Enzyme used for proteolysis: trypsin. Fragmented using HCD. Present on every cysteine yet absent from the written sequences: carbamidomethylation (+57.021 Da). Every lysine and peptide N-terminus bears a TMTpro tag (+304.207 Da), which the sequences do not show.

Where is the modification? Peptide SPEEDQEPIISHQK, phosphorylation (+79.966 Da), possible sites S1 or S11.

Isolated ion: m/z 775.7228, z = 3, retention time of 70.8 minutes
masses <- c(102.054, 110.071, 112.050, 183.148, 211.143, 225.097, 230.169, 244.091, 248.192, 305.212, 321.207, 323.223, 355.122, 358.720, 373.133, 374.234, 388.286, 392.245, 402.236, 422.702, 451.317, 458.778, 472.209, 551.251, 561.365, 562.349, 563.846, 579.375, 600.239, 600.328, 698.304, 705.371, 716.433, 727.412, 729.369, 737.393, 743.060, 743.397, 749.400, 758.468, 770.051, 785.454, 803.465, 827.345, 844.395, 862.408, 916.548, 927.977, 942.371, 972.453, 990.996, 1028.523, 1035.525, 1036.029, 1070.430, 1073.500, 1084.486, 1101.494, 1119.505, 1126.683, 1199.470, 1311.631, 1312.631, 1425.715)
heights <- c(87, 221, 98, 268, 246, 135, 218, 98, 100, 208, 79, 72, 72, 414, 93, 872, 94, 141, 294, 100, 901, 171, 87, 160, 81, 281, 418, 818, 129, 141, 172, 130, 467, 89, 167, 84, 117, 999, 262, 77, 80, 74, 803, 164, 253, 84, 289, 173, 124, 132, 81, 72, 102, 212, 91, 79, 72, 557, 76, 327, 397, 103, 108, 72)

A modification at S1 accounts for y7²⁺ at 563.846, y4 at 803.465 and b7 at 1199.470, whereas one at S11 does not. Localized to S1: S(+79.97)PEEDQEPIISHQK.

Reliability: 99%
Identified fragments: 451.317 y1; 579.375 y2; 803.465 y4; 1101.494 b7-H3PO4; 716.433 y3; 563.846 y7²⁺; 358.720 y3²⁺; 1199.470 b7; 1126.683 y7; 402.236 y4²⁺; 916.548 y5; 562.349 y2-NH3; 183.148 internal PI-CO; 844.395 b5-H3PO4; 211.143 internal PI; 110.071 Imm-H; 305.212 intact tag; 698.304 b3; 458.778 y5²⁺; 729.369 b4-H3PO4; 827.345 b4; 551.251 b2-H2O; 600.328 b3-H3PO4; 225.097 internal SH; 972.453 b6-H3PO4; 942.371 b5; 743.060 p-H3PO4³⁺; 1312.631 b9-H3PO4+i; 1311.631 b9-H3PO4; 244.091 internal DQ; 373.133 internal EDQ; 1070.430 b6; 102.054 Imm-E; 472.209 b1; 561.365 y2-H2O; 770.051 p-NH3³⁺; 785.454 y4-H2O; 355.122 internal EDQ-H2O